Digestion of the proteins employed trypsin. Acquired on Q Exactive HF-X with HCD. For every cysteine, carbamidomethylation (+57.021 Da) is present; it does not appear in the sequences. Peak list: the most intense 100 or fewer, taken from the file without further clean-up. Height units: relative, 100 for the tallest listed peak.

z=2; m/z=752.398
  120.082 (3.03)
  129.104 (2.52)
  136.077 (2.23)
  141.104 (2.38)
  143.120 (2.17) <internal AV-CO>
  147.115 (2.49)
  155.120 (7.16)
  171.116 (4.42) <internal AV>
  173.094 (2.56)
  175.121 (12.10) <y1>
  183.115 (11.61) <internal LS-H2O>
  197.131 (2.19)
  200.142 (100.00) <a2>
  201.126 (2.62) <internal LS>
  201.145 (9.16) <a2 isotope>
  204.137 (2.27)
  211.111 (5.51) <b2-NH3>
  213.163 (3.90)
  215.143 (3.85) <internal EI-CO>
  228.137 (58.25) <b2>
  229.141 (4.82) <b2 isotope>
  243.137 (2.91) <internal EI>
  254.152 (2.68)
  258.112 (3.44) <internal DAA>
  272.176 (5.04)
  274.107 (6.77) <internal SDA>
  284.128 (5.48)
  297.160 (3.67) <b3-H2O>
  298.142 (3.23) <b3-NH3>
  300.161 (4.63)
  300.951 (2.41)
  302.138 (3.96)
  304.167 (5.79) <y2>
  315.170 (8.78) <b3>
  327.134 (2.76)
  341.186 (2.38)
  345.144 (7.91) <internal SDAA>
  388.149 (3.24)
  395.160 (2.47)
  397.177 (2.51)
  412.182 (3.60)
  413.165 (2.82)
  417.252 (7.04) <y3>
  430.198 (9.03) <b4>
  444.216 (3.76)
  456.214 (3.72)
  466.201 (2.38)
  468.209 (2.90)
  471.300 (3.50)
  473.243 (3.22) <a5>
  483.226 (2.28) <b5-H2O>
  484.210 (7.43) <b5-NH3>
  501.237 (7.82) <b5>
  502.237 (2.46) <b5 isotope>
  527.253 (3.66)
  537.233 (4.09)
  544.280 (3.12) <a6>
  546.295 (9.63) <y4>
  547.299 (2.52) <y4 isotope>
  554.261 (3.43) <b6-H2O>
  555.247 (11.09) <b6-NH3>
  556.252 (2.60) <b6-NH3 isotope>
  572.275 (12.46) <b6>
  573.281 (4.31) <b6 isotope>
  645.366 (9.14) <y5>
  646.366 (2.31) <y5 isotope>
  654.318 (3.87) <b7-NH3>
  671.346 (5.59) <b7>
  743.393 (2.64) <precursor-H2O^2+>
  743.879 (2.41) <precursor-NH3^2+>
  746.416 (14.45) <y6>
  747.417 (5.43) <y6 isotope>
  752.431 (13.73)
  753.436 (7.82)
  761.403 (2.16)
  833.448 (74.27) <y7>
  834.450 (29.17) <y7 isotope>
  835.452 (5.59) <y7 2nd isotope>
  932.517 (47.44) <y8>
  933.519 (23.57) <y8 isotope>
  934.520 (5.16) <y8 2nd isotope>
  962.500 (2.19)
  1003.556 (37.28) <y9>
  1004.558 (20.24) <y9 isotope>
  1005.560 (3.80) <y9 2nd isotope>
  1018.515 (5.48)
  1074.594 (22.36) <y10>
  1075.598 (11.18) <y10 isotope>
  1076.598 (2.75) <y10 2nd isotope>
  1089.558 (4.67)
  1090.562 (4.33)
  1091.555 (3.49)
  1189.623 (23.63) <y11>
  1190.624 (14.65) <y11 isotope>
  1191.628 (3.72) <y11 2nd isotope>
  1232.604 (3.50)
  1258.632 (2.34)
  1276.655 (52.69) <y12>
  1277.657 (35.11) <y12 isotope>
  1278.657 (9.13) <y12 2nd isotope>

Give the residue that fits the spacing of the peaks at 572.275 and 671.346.
The gap comes to 99.071. The residue that fits is valine (V), residue mass 99.068.

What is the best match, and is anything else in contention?
- NLSDAAVSTVEIER (prob. 0.99)

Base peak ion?
That peak, m/z 200.142, is a2: the first 2 residues (NL), charge 1+, minus CO.

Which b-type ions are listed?
b2, b3, b4, b5, b6 and b7.